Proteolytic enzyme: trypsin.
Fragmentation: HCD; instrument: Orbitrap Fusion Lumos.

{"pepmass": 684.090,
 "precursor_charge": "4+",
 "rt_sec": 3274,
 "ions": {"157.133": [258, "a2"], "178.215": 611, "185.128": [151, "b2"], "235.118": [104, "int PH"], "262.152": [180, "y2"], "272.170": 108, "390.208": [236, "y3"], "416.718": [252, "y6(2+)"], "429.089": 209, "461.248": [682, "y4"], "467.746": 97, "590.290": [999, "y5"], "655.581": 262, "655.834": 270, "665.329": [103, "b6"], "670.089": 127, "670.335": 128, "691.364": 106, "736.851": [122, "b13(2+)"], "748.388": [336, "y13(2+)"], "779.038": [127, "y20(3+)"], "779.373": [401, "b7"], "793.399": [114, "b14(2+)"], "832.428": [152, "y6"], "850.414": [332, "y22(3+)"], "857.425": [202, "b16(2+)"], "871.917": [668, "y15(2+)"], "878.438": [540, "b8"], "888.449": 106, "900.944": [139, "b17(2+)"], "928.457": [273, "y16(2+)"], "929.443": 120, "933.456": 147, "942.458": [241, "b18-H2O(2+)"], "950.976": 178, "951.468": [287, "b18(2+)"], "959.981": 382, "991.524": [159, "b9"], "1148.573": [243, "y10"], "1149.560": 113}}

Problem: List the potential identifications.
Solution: ALVDHENVISC[Carbamidomethyl]PHLGASTK[GG]EAQSR
Match confidence: secure, 99%
Could also be: none

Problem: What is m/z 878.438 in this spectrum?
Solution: What appears at m/z 878.438 is b8, namely the first 8 residues (ALVDHENV), charge 1+.

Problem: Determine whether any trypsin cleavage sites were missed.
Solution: Count: 0.

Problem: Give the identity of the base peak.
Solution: mz=590.290; ion=y5; description=the last 5 residues (EAQSR), charge 1+

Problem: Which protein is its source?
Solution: D-3-phosphoglycerate dehydrogenase (PHGDH, O43175), residues 271 to 294.